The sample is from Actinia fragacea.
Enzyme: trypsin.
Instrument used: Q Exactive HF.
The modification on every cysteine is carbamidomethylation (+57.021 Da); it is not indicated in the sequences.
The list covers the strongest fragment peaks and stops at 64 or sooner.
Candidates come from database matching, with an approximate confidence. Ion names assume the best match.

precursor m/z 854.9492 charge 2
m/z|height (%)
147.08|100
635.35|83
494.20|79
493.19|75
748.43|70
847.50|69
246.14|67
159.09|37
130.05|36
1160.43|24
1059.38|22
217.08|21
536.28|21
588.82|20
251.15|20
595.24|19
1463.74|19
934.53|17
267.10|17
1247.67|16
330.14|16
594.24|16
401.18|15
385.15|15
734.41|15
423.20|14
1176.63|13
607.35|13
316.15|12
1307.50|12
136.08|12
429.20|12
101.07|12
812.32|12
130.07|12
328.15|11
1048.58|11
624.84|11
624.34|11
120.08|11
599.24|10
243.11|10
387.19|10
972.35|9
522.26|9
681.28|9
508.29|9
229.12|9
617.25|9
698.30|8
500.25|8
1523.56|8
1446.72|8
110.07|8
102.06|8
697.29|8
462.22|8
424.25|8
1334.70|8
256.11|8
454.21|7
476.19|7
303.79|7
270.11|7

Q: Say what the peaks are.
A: y1 +Q 147.08, y2 +V 246.14, y4 +SE 462.22, b2 +LH 251.15, b4 +GD 423.20, b5 +L 536.28, b6 +V 635.35, b7 +I 748.43, b8 +V 847.50, b8²⁺ 424.25, b9 +S 934.53, b10 +N 1048.58, b11 +Q 1176.63, b11²⁺ 588.82, b12 +A 1247.67, b12²⁺ 624.34, b13 +S 1334.70, b14 +E 1463.74, y1-NH3 130.05, y2-NH3 229.12, b14-NH3 1446.72, a5 508.29, a6 607.35, int. SE 217.08, int. NQ 243.11, int. SEV 316.15, int. SNQ 330.14, int. ASEV 387.19, int. SNQA 401.18, Q immonium 101.07, E immonium 102.06, H immonium 110.07, b12²⁺ M+1 624.84

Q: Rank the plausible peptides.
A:
#1 LHGDLVIVSNQASEVQ - 99%

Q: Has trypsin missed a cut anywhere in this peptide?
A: Zero missed sites.